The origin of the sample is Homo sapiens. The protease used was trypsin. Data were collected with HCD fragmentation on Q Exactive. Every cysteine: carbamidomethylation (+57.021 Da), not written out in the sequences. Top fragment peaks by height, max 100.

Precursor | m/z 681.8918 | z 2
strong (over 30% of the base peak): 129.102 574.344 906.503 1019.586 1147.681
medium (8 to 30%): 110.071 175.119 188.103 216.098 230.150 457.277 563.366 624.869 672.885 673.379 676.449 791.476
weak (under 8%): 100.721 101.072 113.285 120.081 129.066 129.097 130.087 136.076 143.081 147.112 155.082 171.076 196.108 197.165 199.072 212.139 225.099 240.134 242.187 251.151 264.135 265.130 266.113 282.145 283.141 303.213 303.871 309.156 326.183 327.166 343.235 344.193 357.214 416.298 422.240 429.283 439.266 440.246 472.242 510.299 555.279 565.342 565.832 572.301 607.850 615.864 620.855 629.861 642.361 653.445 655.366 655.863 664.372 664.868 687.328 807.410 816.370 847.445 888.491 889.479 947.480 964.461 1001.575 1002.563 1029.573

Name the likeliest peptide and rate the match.
NTKLDDLFLKR, 99%

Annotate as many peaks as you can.
1019.586 (y8+) | 906.503 (y7+) | 574.344 (y9++) | 1147.681 (y9+) | 676.449 (y5+) | 791.476 (y6+) | 673.379 (prec-NH3++) | 175.119 (y1+) | 624.869 (y10++) | 188.103 (a2+) | 216.098 (b2+) | 672.885 (prec-H2O++) | 457.277 (b4+) | 230.150 (internal TK) | 563.366 (y4+) | 326.183 (b3-H2O+) | 439.266 (b4-H2O+) | 120.081 (Imm-F) | 327.166 (b3-NH3+) | 565.832 (y9-NH3++) | 416.298 (y3+) | 303.213 (y2+) | 687.328 (b6+) | 212.139 (internal TK-H2O) | 572.301 (b5+) | 1002.563 (y8-NH3+) | 344.193 (b3+) | 440.246 (b4-NH3+) | 1001.575 (y8-H2O+) | 565.342 (y9-H2O++) | 615.864 (y10-H2O++) | 889.479 (y7-NH3+) | 357.214 (internal KLD) | 555.279 (b5-NH3+) | 510.299 (y8++) | 199.072 (b2-NH3+) | 242.187 (internal KL) | 947.480 (b8+) | 472.242 (internal KLDD) | 888.491 (y7-H2O+) | 343.235 (internal TKL) | 429.283 (a4+)

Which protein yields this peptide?
Leucine-rich PPR motif-containing protein, mitochondrial (LRPPRC, P42704), residues 1348 to 1358.

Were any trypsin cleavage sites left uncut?
The peptide has 2, after K3 and K10.